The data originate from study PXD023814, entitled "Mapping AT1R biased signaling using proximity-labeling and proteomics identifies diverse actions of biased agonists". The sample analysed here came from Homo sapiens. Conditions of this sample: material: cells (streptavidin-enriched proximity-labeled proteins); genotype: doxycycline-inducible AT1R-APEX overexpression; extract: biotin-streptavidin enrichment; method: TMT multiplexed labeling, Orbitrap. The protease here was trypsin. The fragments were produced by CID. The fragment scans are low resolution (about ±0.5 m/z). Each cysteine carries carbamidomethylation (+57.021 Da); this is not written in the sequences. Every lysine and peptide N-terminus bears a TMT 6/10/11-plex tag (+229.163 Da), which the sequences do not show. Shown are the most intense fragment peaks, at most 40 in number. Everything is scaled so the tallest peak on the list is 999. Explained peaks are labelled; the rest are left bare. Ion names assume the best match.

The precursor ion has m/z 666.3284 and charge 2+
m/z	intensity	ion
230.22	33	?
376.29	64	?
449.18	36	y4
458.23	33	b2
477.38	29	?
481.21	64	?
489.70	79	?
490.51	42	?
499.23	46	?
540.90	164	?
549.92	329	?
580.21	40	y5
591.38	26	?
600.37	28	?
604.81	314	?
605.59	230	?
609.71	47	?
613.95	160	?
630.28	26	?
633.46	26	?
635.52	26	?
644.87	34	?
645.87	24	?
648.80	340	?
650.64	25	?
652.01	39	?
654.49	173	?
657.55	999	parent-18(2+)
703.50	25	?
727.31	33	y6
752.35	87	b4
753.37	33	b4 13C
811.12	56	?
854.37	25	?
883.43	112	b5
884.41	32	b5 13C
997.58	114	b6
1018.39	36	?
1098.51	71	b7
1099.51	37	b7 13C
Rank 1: EVFFMNTQS
ID confidence: almost certain
Modifications: only the fixed ones | Chemical formula: C57[13C]4H91N12[15N]O18S | Calculated monoisotopic mass: 1330.6430 Da | Mass error: -0.6 ppm | Share of listed intensity explained: 39% | Bonds covered: 6 of 8 | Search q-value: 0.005 | Protein: Acetyl-CoA carboxylase 1 (ACACA, Q13085) | Position in protein: 959-967 | Taxon: Homo sapiens